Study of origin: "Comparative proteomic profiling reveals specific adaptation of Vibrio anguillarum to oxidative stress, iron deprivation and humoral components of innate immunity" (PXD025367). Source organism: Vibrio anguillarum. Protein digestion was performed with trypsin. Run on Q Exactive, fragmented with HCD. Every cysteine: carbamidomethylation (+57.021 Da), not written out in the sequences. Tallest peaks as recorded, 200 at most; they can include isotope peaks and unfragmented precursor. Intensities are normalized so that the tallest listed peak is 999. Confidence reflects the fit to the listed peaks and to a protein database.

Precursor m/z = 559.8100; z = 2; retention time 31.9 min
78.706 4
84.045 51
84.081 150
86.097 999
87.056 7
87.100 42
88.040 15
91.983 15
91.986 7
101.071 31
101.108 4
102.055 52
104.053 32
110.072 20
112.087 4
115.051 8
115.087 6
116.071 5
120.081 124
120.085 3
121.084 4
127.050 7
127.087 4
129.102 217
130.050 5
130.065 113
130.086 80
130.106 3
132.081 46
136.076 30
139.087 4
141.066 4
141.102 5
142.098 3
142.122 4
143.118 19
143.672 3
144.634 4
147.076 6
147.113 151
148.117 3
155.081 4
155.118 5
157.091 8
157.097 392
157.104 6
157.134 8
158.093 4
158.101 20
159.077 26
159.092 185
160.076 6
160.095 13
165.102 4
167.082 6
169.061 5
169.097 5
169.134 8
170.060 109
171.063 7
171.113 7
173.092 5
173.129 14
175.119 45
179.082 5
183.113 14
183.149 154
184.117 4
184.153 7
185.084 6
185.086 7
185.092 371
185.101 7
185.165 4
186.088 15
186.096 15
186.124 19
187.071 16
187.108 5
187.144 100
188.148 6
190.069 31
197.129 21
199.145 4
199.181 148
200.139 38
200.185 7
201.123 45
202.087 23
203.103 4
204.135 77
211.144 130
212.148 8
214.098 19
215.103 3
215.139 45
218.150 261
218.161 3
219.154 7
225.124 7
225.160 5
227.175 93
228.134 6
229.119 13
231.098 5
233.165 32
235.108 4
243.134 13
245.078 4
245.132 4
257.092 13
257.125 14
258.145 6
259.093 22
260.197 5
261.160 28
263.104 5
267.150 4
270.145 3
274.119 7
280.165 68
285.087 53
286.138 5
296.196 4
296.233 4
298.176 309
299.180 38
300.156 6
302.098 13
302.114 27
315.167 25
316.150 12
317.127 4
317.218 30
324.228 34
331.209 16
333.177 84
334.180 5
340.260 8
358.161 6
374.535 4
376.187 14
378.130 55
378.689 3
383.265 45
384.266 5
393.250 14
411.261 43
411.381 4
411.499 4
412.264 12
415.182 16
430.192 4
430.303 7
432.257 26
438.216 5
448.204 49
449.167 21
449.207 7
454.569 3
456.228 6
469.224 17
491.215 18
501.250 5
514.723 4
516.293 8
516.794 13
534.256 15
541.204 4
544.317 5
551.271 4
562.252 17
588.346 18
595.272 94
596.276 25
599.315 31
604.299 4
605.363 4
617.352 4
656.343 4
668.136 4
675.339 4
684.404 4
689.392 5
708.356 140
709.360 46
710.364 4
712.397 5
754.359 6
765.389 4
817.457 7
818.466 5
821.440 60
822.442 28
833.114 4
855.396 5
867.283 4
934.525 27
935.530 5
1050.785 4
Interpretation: SPLIIFDDAK
Conf.: confident
Chemical formula: C52H83N11O16 | Calculated mass: 1117.6019 Da | Share of listed intensity explained: 71% | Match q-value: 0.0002 | Order not shown by the fragments: none
Annotated peaks: 147.113 (y1); 218.150 (y2); 333.177 (y3); 448.204 (y4); 595.272 (y5); 708.356 (y6); 821.440 (y7); 934.525 (y8); 516.293 (y9^2); 185.092 (b2); 298.176 (b3); 411.261 (b4); 129.102 (y1-H2O); 130.086 (y1-NH3); 200.139 (y2-H2O); 201.123 (y2-NH3); 315.167 (y3-H2O); 316.150 (y3-NH3); 430.192 (y4-H2O); 167.082 (b2-H2O); 280.165 (b3-H2O); 393.250 (b4-H2O); 157.097 (a2); 383.265 (a4); 159.077 (DA-CO internal); 183.149 (PL-CO internal); 187.071 (DA internal); 199.181 (LI-CO internal); 211.144 (PL internal); 227.175 (LI internal); 233.165 (IF-CO internal); 235.108 (FD-CO internal); 261.160 (IF internal); 263.104 (FD internal); 302.098 (DDA internal); 324.228 (PLI internal); 340.260 (LII internal); 376.187 (IFD internal); 378.130 (FDD internal); 449.167 (FDDA internal); 491.215 (IFDD internal); 84.081 (Imm-K-NH3); 86.097 (Imm-L/I); 88.040 (Imm-D); 101.108 (Imm-K); 120.081 (Imm-F); 87.100 (Imm-L/I 13C); 121.084 (Imm-F 13C); 148.117 (y1 13C); 184.153 (PL-CO internal 13C); 200.185 (LI-CO internal 13C); 212.148 (PL internal 13C); 219.154 (y2 13C); 299.180 (b3 13C); 334.180 (y3 13C); 384.266 (a4 13C); 412.264 (b4 13C); 449.207 (y4 13C); 596.276 (y5 13C); 709.360 (y6 13C); 710.364 (y6 13C2); 822.442 (y7 13C); 935.530 (y8 13C)